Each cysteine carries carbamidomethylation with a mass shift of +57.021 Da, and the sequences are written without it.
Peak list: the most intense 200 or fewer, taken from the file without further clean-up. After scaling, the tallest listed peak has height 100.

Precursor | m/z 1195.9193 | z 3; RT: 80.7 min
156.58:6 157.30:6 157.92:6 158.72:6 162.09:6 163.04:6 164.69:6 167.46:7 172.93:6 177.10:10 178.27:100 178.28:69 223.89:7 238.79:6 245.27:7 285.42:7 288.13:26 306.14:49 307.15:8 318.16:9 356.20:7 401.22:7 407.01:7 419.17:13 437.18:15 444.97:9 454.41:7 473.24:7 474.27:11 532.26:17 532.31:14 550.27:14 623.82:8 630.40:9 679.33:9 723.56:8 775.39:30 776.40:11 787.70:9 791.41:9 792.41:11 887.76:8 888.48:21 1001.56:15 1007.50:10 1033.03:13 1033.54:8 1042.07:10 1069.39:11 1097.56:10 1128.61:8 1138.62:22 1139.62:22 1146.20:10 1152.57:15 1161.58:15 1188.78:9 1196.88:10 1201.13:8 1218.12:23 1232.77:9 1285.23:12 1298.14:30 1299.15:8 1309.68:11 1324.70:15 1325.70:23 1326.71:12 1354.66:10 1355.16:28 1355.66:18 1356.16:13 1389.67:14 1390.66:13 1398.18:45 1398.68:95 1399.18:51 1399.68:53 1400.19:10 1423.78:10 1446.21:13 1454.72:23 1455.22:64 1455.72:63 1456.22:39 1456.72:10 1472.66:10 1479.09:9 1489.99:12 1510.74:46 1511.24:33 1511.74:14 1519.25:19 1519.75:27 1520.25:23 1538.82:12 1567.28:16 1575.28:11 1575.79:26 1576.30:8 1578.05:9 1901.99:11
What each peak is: 177.10 = a_2, 288.13 = b_3-H2O, 306.14 = b_3, 307.15 = b_3 M+1, 419.17 = b_4-H2O, 437.18 = b_4, 532.26 = b_5-H2O, 532.31 = y_5, 550.27 = b_5, 775.39 = y_7, 776.40 = y_7 M+1, 791.41 = b_7, 888.48 = y_8, 1001.56 = y_9, 1138.62 = y_10, 1139.62 = y_10 M+1, 1152.57 = y_19-NH3(2+), 1324.70 = y_11, 1325.70 = y_11 M+1, 1326.71 = y_11 M+2, 1354.66 = y_22(2+), 1355.16 = y_22(2+) M+1, 1355.66 = y_22(2+) M+2, 1356.16 = y_22(2+) M+3, 1389.67 = y_23-NH3(2+), 1398.18 = y_23(2+), 1398.68 = y_23(2+) M+1, 1399.18 = y_23(2+) M+2, 1399.68 = y_23(2+) M+3, 1423.78 = y_12, 1446.21 = y_24-NH3(2+), 1454.72 = y_24(2+), 1455.22 = y_24(2+) M+1, 1455.72 = y_24(2+) M+2, 1456.22 = y_24(2+) M+3, 1575.28 = y_26(2+), 1575.79 = y_26(2+) M+1, 1576.30 = y_26(2+) M+2
Potential peptides: {"GFTMLQLSNCIQEYSYLNVWHLINEGNTLK": "90%"}
Modified residues: only the fixed ones
Molecular formula: C161H245N41O48S2
Theoretical neutral mass: 3584.7432 Da
Intensity explained: 52%
Cleavages seen: 13 of 29
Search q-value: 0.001
Observed mass: 3584.736 Da
Order not fixed by the main ion series: G1-T3, N9-N18, N24-E25, G26-K30

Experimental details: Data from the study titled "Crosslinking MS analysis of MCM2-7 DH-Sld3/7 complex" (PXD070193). The sample was sourced from Saccharomyces cerevisiae. The sample: run type: fraction series; material: purified MCM2-7 double hexamer-Sld3/Sld7 protein complex; treatment: BS3 crosslinking; dose: 5 mM BS3; extract: tryptic peptides, size exclusion enriched crosslinked peptides; fraction: SEC fraction 6. Protease: trypsin. Data were collected on Orbitrap Fusion Lumos.